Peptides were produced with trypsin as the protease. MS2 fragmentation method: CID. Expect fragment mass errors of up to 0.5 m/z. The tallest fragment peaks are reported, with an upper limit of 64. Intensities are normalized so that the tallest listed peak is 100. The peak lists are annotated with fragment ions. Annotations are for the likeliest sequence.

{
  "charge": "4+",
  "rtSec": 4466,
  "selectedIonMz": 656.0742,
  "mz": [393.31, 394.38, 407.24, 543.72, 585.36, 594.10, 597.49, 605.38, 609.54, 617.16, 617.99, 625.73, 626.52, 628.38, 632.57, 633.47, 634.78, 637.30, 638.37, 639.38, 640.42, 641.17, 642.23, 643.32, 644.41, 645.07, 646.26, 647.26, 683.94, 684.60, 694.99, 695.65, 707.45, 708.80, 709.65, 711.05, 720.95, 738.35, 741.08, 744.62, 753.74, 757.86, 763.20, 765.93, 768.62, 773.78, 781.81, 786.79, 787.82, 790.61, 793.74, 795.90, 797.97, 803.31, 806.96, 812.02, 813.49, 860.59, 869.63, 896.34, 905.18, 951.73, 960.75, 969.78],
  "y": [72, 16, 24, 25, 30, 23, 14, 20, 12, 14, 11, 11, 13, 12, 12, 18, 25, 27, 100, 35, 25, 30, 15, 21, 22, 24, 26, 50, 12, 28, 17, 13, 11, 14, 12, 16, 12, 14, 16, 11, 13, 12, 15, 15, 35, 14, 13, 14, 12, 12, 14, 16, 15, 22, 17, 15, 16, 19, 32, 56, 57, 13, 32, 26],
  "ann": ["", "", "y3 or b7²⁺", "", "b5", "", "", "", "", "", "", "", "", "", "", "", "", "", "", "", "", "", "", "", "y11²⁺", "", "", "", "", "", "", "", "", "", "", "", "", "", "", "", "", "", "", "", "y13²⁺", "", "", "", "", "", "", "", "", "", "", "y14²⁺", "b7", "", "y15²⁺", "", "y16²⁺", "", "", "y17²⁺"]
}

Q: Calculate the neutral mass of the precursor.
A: The expression (m/z − 1.00728) × 4 evaluates to 2620.268 Da.

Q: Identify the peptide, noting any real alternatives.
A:
#1 HFGENVEADSFTTHPIIFGDFIK (0.99)

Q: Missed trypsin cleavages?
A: None present.

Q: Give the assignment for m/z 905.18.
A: It is y16²⁺ at m/z 905.18: the last 16 residues (ADSFTTHPIIFGDFIK), charge 2+.

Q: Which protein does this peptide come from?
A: Dynein heavy chain 6, axonemal (CGI_10020015, K1QKN4), residues 2333 to 2355; it is shared, with other genes numbering 3.

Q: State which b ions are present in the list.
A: b5 and b7.